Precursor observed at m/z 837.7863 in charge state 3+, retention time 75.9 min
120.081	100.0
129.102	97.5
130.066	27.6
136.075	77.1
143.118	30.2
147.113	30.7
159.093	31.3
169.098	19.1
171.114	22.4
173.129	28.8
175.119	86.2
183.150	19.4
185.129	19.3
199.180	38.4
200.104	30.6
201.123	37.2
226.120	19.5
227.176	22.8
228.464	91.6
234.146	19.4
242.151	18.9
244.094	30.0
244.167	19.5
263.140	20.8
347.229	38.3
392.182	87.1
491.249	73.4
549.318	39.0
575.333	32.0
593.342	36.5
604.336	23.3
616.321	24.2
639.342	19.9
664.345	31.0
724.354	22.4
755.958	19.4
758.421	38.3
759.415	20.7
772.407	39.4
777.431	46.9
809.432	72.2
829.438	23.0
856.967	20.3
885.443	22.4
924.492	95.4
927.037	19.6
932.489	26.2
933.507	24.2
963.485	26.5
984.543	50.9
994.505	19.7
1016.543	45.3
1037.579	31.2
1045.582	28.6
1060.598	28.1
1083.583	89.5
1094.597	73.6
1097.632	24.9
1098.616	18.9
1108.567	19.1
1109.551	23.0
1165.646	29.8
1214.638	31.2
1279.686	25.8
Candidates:
1. AVAHTLPKDVAENAGLFIDFVQR (firm, 99%)
Source protein: Pogo transposable element with ZNF domain (POGZ, Q7Z3K3)
Species: Homo sapiens
Residues the ladder does not order: A1-V2, H4-T5, P7-D9, V10-E12, F20-Q22
Peak identities:
m/z 120.081: Imm-F
m/z 924.492: y7
m/z 175.119: y1
m/z 1094.597: y9
m/z 777.431: y6
m/z 1016.543: y18++
m/z 549.318: y4
m/z 593.342: b6
m/z 575.333: b6-H2O
m/z 1037.579: y8
m/z 1214.638: b12-H2O
m/z 664.345: y5
m/z 143.118: a2
m/z 1165.646: y10
m/z 1279.686: y11
m/z 933.507: b9
m/z 171.114: b2
m/z 759.415: y6-H2O
m/z 242.151: b3

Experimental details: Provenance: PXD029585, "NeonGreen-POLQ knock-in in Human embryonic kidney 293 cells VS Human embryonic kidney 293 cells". The sample was obtained from Homo sapiens. Peptides were produced with trypsin as the protease. How were the spectra acquired? On Orbitrap Exploris 480, using HCD.